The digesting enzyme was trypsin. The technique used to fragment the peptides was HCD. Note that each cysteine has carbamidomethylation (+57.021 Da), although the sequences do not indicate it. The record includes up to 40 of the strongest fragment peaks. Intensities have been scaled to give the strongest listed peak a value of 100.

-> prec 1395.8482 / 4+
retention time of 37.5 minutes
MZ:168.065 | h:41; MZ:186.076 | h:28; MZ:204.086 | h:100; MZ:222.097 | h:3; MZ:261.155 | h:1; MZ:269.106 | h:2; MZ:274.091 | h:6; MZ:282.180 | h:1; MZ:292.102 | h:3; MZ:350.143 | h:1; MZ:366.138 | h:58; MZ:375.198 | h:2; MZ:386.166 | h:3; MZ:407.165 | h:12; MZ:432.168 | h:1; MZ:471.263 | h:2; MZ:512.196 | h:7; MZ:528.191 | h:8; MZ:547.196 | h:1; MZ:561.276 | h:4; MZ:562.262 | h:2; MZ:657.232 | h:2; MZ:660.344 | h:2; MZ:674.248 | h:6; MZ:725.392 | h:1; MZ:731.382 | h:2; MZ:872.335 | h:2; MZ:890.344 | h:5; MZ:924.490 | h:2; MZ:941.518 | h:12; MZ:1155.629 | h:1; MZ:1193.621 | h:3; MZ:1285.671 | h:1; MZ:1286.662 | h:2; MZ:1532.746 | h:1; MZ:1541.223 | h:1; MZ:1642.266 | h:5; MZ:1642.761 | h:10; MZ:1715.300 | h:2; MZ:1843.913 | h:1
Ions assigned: 261.155 y3 +GGK | 375.198 y4 +N | 561.276 y5 +W | 660.344 y6 +V | 731.382 y7 +A | 941.518 y9 +PI | 471.263 y9(2+) | 1285.671 y12 +MNV | 269.106 b2 +MH | 432.168 b3 +Y | 547.196 b4 +D | 890.344 b7 +QSQ | 924.490 y9-NH3 | 872.335 b7-H2O | 168.065 HexNAc-2H2O | 186.076 HexNAc-H2O | 204.086 HexNAc | 366.138 HexHexNAc | 512.196 HexHexNAcFuc | 528.191 Hex2HexNAc | 1642.266 Y1(2+) | 1715.300 Y1+Fuc(2+) | 282.180 int(PIA) | 1642.761 Y1(2+) iso1
Proposed sequence: MHYDQSQPPYYNVTAMNVPIAVWNGGK, glycosylated (about 2499 Da of glycan, composition uncertain), taking the precursor as the M+1 isotope peak
Conf.: 90%